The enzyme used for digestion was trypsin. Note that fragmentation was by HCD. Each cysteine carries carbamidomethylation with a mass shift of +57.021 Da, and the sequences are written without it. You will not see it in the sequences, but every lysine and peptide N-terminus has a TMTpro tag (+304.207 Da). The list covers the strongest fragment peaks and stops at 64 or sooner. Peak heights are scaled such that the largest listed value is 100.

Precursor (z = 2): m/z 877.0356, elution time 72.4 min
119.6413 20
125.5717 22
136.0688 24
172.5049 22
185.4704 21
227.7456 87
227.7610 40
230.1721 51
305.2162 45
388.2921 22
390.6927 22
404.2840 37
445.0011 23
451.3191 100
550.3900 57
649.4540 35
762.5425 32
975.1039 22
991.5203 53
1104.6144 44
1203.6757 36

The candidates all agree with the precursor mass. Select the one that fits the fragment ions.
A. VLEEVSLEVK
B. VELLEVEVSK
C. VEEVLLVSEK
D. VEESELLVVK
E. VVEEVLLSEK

Answer: D, VEESELLVVK.

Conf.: high, 99%
Peaks accounted for:
tag ion 305.2162
b1 404.2840
y1 451.3191
y2 550.3900
y3 649.4540
y4 762.5425
b6 991.5203
b7 1104.6144
b8 1203.6757